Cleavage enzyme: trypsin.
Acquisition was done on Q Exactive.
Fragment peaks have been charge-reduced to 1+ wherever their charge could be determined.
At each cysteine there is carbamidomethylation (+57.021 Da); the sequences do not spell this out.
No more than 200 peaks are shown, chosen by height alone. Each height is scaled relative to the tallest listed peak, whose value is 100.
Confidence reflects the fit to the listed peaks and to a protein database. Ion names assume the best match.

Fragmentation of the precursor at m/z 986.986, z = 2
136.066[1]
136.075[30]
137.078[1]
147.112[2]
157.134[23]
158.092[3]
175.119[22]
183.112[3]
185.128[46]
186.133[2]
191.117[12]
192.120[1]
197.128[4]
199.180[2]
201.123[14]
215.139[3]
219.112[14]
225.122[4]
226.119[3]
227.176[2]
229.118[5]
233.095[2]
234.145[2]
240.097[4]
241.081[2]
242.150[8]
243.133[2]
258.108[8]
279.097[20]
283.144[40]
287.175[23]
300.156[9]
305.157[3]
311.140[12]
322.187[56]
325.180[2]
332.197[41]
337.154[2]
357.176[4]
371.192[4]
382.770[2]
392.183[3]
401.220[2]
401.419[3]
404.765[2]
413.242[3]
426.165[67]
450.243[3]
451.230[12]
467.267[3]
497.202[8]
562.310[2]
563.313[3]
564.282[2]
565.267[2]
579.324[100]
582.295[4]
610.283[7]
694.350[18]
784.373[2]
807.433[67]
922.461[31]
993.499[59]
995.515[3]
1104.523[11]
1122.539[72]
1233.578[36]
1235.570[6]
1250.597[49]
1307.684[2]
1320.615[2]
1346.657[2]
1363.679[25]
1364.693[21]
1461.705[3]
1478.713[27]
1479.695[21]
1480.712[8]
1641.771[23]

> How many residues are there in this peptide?
Length: 16 residues.

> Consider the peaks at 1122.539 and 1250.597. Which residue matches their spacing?
Gap of 128.058 observed, consistent with residue mass 128.059 for glutamine (Q).

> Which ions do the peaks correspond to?
y1+ (175.119), y2+ (322.187), y3+ (451.230), y4+ (579.324), y5+ (694.350), y6+ (807.433), y7+ (922.461), y8+ (993.499), y9+ (1122.539), y10+ (1250.597), y11+ (1363.679), y12+ (1478.713), y13+ (1641.771), b2+ (185.128), b3+ (332.197), b5+ (610.283), y1-NH3+ (158.092), y2-NH3+ (305.157), y9-H2O+ (1104.523), y10-NH3+ (1233.578), y11-NH3+ (1346.657), a2+ (157.134), a5+ (582.295), AF-CO internal (191.117), DL-CO internal (201.123), AF internal (219.112), DL internal (229.118), QE-H2O internal (240.097), LQ internal (242.150), QE internal (258.108), YD internal (279.097), FY-CO internal (283.144), ADL internal (300.156), FY internal (311.140), DLQ internal (357.176), LQE internal (371.192), YDL internal (392.183), FYD internal (426.165), AFYD internal (497.202), immonium Y (136.075), immonium Y isotope (137.078), b2+ isotope (186.133), AF-CO internal isotope (192.120), y11+ isotope (1364.693)

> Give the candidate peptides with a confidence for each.
LAFYDLQEADLDKEFR
Match confidence: firm

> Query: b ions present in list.
b2, b3 and b5.

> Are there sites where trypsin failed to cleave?
Missed cleavage count: 1; located after K13.

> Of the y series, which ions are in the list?
y1, y2, y3, y4, y5, y6, y7, y8, y9, y10, y11, y12 and y13.

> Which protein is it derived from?
2-oxoglutarate dehydrogenase-like, mitochondrial (Ogdhl, B2RXT3), residues 159 to 174.